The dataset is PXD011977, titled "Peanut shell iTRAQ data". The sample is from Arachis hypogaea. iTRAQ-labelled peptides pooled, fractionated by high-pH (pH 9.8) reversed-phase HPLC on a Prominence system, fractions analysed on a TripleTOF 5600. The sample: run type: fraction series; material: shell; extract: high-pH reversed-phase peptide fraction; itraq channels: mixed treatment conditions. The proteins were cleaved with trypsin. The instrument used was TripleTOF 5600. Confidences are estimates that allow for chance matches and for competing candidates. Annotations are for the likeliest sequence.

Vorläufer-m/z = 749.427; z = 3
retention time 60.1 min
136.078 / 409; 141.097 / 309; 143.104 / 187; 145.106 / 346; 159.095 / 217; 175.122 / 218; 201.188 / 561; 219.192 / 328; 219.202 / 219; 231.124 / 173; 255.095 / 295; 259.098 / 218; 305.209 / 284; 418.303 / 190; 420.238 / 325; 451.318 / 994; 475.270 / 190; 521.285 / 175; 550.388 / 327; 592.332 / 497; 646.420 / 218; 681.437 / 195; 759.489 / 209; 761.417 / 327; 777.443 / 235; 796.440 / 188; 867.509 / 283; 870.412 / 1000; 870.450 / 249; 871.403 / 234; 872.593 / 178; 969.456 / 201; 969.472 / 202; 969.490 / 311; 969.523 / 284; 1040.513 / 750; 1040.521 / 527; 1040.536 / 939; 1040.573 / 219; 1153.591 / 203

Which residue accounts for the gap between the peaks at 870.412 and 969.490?
Gap 99.078: valine (V), residue mass 99.068.

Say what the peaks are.
136.08 = Y immonium, 420.24 = b1, 451.32 = y1, 521.29 = b2, 550.39 = y2, 592.33 = b3, 681.44 = y3, 796.44 = y4, 870.41 = b5, 969.49 = b6, 1040.52 = b7, 1153.59 = b8

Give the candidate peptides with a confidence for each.
1. [iTRAQ8plex]-DTAYDVALLIADMVK[iTRAQ8plex] (prob. 0.99)

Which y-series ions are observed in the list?
y1, y2, y3 and y4.

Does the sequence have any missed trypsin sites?
No site was missed.

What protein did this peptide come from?
tRNA pseudouridine(55) synthase (Ahy_B04g072428, A0A444ZMZ9), residues 103 to 117; number of other genes with the same peptide: 1.

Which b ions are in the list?
b1, b2, b3, b5, b6, b7 and b8.